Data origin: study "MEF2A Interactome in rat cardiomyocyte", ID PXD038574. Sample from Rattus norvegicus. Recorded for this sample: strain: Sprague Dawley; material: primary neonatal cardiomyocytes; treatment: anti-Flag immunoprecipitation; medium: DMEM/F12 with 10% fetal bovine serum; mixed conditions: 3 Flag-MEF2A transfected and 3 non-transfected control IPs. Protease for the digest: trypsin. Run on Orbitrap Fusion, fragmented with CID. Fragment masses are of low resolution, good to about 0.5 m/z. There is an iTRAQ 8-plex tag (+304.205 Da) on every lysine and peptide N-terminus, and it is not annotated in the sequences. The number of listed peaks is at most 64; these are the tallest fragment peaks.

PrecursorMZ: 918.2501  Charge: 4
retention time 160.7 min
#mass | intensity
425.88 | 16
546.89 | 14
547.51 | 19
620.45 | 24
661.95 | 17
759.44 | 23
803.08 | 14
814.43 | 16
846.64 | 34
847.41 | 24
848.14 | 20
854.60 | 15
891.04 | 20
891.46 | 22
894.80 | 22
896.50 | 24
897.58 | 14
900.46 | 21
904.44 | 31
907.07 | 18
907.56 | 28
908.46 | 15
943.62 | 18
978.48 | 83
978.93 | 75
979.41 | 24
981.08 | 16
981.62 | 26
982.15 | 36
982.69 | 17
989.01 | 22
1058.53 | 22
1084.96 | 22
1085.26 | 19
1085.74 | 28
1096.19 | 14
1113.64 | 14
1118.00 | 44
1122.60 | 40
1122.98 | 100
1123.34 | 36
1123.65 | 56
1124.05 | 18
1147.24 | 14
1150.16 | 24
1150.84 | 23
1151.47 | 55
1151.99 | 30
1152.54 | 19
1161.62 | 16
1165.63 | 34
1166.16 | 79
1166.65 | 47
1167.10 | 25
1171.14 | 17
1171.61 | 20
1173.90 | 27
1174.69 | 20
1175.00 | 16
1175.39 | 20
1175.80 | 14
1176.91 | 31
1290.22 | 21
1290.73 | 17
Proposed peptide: IKIEFTPEQIEEFKEAFQLFDR
Match probability: 0.90
Formula: C150[13C]21H265N38[15N]3O47
Explained intensity: 13%
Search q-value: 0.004
Source protein: Myosin light chain 3 (Myl3, P16409)
Location: 47-68
Neutral mass: 3668.971 Da
Residues whose order the peaks leave open: I3-E4, P7-Q9, F13-E15, A16-R22
Identified fragments: 425.88 b2^2, 546.89 b4^2, 620.45 b5^2, 803.08 y10^2, 848.14 b9^2, 896.50 y7, 897.58 y7 iso1, 904.44 b10^2, 989.01 y13^2, 1085.26 y21^3, 1165.63 y16^2